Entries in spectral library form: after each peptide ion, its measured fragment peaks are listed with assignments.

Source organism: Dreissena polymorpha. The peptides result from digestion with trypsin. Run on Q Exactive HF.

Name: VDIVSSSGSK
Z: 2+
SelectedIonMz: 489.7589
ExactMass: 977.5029
peakList:
- [72.081, 54, "imm V"]
- [84.045, 6]
- [84.081, 44, "imm K-17"]
- [86.097, 100, "imm L/I"]
- [102.055, 11]
- [110.072, 10]
- [120.081, 28]
- [129.102, 42, "y1-18"]
- [133.043, 7]
- [147.112, 8, "y1"]
- [169.097, 10]
- [175.119, 9]
- [185.165, 7]
- [201.125, 9]
- [214.431, 25]
- [215.102, 14, "b2"]
- [378.197, 8, "y4"]
- [418.997, 11]
- [465.230, 8, "y5"]
- [552.265, 45, "y6"]
- [559.309, 6]
- [651.330, 30, "y7"]
- [764.412, 7, "y8"]
Estimated probability: 99%

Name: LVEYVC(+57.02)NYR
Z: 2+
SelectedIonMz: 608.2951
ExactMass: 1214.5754
peakList:
- [84.081, 3]
- [86.097, 52, "imm L/I"]
- [110.071, 4]
- [129.102, 6]
- [130.065, 4]
- [133.043, 6, "imm C(cam)"]
- [136.076, 16, "imm Y"]
- [159.091, 5]
- [175.119, 10, "y1"]
- [185.165, 100, "a2"]
- [187.144, 13]
- [201.122, 3, "VE-28 internal"]
- [213.160, 41, "b2"]
- [214.167, 5]
- [215.138, 6]
- [229.119, 6, "VE internal"]
- [235.143, 4]
- [247.107, 5]
- [265.117, 8, "EY-28 internal"]
- [273.133, 6]
- [293.112, 6, "EY internal"]
- [303.111, 3]
- [321.155, 2, "y2-17"]
- [338.181, 5, "y2"]
- [342.201, 8, "b3"]
- [392.179, 3, "VEY internal"]
- [435.199, 3, "y3-17"]
- [452.224, 8, "y3"]
- [577.252, 7]
- [595.227, 5, "y4-17"]
- [612.255, 35, "y4"]
- [692.277, 7]
- [694.301, 2, "y5-17"]
- [711.322, 27, "y5"]
- [839.345, 5]
- [874.388, 41, "y6"]
- [985.405, 7]
- [1002.420, 6]
- [1003.429, 80, "y7"]
- [1102.500, 9, "y8"]
Estimated probability: 99%